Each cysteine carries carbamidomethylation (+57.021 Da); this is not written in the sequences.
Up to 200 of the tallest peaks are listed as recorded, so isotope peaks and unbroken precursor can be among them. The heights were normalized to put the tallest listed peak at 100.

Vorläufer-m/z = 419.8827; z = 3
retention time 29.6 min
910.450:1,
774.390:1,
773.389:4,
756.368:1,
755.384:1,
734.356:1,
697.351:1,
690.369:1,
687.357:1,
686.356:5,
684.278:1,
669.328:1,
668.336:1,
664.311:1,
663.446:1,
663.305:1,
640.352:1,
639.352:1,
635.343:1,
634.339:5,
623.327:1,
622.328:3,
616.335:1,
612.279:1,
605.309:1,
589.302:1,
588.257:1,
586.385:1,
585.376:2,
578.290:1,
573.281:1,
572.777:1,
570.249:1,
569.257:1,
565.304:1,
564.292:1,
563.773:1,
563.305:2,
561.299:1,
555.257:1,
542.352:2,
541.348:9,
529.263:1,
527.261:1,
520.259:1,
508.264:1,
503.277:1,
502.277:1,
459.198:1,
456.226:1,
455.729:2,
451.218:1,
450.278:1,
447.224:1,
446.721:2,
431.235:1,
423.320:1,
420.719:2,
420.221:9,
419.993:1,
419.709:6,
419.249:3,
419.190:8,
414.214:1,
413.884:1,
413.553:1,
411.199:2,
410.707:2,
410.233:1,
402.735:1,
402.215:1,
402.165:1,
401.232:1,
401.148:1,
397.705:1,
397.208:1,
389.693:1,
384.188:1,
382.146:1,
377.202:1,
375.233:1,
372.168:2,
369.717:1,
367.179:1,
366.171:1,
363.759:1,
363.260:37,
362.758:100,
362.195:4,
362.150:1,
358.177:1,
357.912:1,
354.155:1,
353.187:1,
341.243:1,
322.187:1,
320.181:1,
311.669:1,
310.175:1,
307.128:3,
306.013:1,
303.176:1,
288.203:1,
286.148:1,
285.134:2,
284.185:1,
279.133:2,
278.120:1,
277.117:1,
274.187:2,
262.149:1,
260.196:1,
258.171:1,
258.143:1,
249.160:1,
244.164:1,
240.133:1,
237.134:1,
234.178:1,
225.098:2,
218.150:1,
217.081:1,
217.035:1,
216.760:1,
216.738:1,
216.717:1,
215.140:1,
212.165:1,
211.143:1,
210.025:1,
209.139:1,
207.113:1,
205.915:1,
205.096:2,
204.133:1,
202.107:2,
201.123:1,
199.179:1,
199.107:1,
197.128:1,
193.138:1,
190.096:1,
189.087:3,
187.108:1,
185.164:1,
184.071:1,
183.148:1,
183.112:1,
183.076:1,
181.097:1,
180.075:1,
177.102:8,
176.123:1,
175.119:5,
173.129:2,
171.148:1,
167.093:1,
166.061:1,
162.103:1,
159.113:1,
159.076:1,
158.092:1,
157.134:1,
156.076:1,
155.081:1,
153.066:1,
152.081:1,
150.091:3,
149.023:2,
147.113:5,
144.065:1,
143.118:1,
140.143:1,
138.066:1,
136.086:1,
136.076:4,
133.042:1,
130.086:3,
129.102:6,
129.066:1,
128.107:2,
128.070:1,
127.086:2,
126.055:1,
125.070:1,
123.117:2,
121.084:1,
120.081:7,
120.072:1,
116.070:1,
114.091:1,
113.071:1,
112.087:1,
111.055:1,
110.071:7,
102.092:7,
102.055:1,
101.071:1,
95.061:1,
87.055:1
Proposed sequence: LSFHSPSAQQR
Assignment confidence: 99%
PTMs: none; Formula: C54H84N18O17; Precursor error: +0.1 ppm; Explained intensity: 14%; Backbone bonds with an ion: 10 of 10; Organism: Mus musculus; Order taken from the database: none
Peak assignments: 175.12 is y1 | 303.18 is y2 | 431.24 is y3 | 502.28 is y4 | 589.30 is y5 | 686.36 is y6 | 773.39 is y7 | 910.45 is y8 | 455.73 is y8²⁺ | 529.26 is y9²⁺ | 572.78 is y10²⁺ | 201.12 is b2 | 669.33 is b6 | 756.37 is b7 | 158.09 is y1-NH3 | 286.15 is y2-NH3 | 755.38 is y7-H2O | 446.72 is y8-H2O²⁺ | 520.26 is y9-H2O²⁺ | 563.77 is y10-H2O²⁺ | 183.11 is b2-H2O | 173.13 is a2 | 101.07 is imm. Q | 110.07 is imm. H | 112.09 is imm. R-NH3 | 120.08 is imm. F | 121.08 is imm. F M+1 | 176.12 is y1 M+1 | 447.22 is y8-H2O²⁺ M+1 | 456.23 is y8²⁺ M+1 | 503.28 is y4 M+1 | 573.28 is y10²⁺ M+1 | 687.36 is y6 M+1 | 774.39 is y7 M+1

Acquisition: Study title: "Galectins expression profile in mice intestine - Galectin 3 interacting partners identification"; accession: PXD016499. Organism: Mus musculus. Recorded for this sample: strain: C57BL/6; material: jejunum enterocytes. Enzyme: trypsin. Fragment ions were generated by HCD.